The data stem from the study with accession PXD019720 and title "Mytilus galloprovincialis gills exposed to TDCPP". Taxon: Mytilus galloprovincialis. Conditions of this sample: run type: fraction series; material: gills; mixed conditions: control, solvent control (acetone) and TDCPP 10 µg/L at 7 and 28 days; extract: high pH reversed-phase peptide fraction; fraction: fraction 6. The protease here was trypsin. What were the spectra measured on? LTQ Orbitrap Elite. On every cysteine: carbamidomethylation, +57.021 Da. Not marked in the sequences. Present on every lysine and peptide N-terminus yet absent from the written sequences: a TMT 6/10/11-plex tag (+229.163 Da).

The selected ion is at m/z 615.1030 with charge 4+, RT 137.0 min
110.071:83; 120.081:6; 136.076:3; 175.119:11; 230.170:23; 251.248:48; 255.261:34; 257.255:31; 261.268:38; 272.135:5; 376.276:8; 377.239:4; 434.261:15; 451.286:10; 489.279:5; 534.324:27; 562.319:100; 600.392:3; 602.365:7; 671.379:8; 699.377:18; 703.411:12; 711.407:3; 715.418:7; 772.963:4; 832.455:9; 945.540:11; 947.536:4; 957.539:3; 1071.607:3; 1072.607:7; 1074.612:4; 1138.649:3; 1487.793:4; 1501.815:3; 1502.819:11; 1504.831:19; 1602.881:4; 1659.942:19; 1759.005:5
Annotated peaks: 175.119 (y1 +R) | 489.279 (y4 +TVN) | 602.365 (y5 +I) | 703.411 (y6 +T) | 832.455 (y7 +E) | 945.540 (y8 +L) | 772.963 (y11(2+) +IEK) | 1659.942 (y12 +D) | 1759.005 (y13 +V) | 377.239 (b1 +F) | 434.261 (b2 +G) | 562.319 (b3 +Q) | 699.377 (b4 +H) | 272.135 (y2-17) | 534.324 (a3) | 671.379 (a4) | 600.392 (internal IEK) | 715.418 (internal DIEK) | 110.071 (immonium H) | 120.081 (immonium F) | 230.170 (whole tag)
Rank 1: FGQHVDIEKLETITVNR
Match confidence: very strong
Explained intensity: 62%
Bonds covered: 12 of 16
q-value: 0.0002
Protein match: Cilia- and flagella-associated protein 44 (MGAL_10B009366, A0A8B6HGZ8)
Protein's organism: Mytilus galloprovincialis
Measured neutral mass: 2456.383 Da